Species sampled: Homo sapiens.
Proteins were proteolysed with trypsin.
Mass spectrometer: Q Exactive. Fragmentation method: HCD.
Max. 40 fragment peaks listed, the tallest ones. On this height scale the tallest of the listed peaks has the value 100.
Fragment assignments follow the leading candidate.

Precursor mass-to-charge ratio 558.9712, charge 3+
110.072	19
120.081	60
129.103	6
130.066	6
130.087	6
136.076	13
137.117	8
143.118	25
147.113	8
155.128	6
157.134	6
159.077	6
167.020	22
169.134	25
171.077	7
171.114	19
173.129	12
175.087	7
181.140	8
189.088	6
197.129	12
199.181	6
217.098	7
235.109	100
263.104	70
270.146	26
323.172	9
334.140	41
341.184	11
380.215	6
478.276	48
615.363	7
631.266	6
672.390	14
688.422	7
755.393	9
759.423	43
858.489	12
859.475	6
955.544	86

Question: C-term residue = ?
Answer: That is arginine (R).

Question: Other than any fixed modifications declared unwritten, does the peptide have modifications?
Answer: Yes. To report: a heavy SILAC label on R16.

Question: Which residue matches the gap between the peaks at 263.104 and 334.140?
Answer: The residue mass of alanine (A) is 71.037, which matches the gap of 71.036.

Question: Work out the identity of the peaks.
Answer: imm H 110.07 | imm F 120.08 | int. AV-CO 143.12 | int. VP-CO 169.13 | int. ST-H2O 171.08 | int. AV 171.11 | y1 181.14 | int. ST 189.09 | int. VP 197.13 | a2 235.11 | b2 263.10 | b3 334.14 | int. PVSG 341.18 | y7++ 380.22 | y9++ 478.28 | y5 615.36 | y6 672.39 | y7 759.42 | y8 858.49 | y9 955.54

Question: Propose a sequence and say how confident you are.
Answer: DFAVSTVPVSGPSHLR(+6.02) [confident, 99%]

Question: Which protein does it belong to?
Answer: Putative hydrolase DDAH2 (DDAH2, O95865), residues 158 to 173.

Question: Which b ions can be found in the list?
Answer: b2 and b3.